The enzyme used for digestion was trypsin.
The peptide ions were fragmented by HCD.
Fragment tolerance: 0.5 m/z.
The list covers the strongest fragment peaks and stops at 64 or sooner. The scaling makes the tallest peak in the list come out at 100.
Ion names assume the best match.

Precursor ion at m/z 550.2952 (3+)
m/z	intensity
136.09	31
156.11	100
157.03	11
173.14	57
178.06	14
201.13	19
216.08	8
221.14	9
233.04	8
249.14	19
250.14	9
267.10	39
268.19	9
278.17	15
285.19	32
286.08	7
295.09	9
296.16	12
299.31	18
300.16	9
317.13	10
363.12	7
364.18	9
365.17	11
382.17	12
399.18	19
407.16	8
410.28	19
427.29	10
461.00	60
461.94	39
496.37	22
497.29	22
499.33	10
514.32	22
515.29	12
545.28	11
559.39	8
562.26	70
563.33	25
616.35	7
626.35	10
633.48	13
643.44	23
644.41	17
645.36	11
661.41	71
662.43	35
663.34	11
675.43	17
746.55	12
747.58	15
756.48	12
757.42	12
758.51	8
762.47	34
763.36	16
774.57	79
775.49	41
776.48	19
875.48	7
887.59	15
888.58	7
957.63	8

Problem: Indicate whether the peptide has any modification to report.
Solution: No modification to report.

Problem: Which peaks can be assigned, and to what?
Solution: 156.11 -> y1 | 285.19 -> y2 | 399.18 -> y3 | 562.26 -> y4 | 675.43 -> y5 | 762.47 -> y6 | 875.48 -> y7 | 299.31 -> b3 | 427.29 -> b4 | 514.32 -> b5 | 661.41 -> b6 | 774.57 -> b7 | 887.59 -> b8 | 747.58 -> b13^2 | 382.17 -> y3-NH3 | 545.28 -> y4-NH3 | 559.39 -> y9-H2O^2 | 410.28 -> b4-NH3 | 496.37 -> b5-H2O | 497.29 -> b5-NH3 | 643.44 -> b6-H2O | 756.48 -> b7-H2O | 136.09 -> immonium Y | 563.33 -> y4 iso1 | 662.43 -> b6 iso1 | 763.36 -> y6 iso1 | 775.49 -> b7 iso1 | 888.58 -> b8 iso1

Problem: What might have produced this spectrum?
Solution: KGIQSFLLSIYNEH
Confidence in the match: 0.99
Runners-up: n/a

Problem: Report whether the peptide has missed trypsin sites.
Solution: Missed sites: 1, after K1.

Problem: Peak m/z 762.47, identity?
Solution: At m/z 762.47 the ion is y6, which denotes the last 6 residues (SIYNEH), charge 1+.